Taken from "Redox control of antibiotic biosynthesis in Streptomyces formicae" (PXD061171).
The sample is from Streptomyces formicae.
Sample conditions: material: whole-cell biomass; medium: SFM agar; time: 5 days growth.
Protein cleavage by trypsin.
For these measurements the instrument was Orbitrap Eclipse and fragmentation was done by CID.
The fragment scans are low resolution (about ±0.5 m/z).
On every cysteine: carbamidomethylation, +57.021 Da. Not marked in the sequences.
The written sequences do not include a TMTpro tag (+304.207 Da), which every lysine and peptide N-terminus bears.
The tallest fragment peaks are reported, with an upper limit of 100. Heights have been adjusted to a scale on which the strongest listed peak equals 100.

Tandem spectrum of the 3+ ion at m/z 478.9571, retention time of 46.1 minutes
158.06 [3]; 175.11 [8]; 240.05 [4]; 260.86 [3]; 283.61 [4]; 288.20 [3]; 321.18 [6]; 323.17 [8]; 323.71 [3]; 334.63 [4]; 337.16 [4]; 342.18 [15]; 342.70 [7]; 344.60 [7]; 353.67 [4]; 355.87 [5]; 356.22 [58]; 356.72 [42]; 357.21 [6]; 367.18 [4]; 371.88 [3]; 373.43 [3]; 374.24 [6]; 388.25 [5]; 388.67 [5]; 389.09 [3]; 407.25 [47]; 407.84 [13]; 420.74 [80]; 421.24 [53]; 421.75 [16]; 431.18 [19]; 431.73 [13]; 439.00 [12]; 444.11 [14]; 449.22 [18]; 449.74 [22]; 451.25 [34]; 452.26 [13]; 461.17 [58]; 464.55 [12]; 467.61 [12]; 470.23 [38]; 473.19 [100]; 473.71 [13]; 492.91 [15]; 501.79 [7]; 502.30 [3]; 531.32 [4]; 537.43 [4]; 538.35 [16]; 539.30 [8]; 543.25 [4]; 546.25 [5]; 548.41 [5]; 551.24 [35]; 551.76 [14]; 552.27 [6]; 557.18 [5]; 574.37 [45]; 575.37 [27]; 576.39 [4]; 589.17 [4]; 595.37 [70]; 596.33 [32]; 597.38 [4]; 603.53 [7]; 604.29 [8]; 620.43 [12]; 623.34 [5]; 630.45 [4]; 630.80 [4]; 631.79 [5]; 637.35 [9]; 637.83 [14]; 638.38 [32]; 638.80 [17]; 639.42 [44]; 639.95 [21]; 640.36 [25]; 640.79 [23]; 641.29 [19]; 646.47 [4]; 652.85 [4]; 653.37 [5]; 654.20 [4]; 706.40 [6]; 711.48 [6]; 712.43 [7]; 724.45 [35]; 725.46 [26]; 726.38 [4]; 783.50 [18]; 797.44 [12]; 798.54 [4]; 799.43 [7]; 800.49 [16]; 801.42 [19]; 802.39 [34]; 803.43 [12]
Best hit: VGLHEGSK [secure, 99%]
Monoisotopic mass: 1433.8488 Da
Taxon: Streptomyces formicae
Measured neutral mass: 1433.849 Da
Order not fixed by the main ion series: V1-G2
Peak assignments:
473.19  p-H2O+++
420.74  b5++
595.37  y3
461.17  b2
356.22  b4++
574.37  b3
724.45  y4
451.25  y1
596.33  y3 M+1
449.74  b6++
431.18  y5++
538.35  y2
492.91  b7++
452.26  y1 M+1
711.48  b4